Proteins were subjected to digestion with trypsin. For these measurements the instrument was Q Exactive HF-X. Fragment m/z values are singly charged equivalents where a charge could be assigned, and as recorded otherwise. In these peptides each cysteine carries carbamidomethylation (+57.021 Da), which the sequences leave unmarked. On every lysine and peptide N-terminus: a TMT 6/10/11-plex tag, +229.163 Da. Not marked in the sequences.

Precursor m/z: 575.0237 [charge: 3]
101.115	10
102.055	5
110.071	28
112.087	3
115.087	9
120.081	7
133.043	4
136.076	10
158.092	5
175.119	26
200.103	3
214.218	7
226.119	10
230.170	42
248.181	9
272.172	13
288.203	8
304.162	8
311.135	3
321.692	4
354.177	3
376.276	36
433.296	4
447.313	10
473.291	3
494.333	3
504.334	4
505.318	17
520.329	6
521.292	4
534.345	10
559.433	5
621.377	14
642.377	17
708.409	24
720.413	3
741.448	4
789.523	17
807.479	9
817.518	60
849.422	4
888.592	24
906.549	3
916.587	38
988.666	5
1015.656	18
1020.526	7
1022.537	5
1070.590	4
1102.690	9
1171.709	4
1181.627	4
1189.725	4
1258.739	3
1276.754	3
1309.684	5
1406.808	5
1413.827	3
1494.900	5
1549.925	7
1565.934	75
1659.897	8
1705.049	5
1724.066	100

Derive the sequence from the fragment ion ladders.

The neutral mass calculated from the precursor m/z 575.0237 and charge 3+ is 1722.049 Da.

y ions read from the C-terminal end; the starting point is water plus a proton (19.018):
y1 376.276: +357.258 = K(+229.16)
y2 447.313: +71.037 = A
y3 534.345: +87.032 = S
y4 621.377: +87.032 = S
y5 708.409: +87.032 = S
y6 807.479: +99.070 = V
y7 906.549: +99.070 = V
Step from the last y ion to MH+: 816.51 = a gap, left open

The b series goes from the N-terminus, and its starting value is a proton (1.007):
b? 817.518: +816.511 = a gap, left open
b? 916.587: +99.069 = V
b? 1015.656: +99.069 = V
b? 1102.690: +87.034 = S
b? 1189.725: +87.035 = S
b? 1276.754: +87.029 = S
Final b -> MH+ less water: 428.29 = a gap consistent with A + K(+229.16)

Result: {816.511}VVSSSAK, incomplete where a mass is shown.

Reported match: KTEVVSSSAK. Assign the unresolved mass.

816.511: [TMT6plex]-K[TMT6plex]TE, 816.511 by calculation
Calculated mass 1722.050 Da; observed 1722.049 Da.

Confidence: 99%
Assigned peaks: immonium E at 102.055, intact tag at 230.170, y1 at 376.276, y2 at 447.313, y3 at 534.345, a1 at 559.433, y4 at 621.377, y5 at 708.409, a3 at 789.523, y6 at 807.479, b3 at 817.518, a4 at 888.592, y7 at 906.549, b4 at 916.587, b5 at 1015.656, b6 at 1102.690, b7-H2O at 1171.709, b7 at 1189.725, b8-H2O at 1258.739, b8 at 1276.754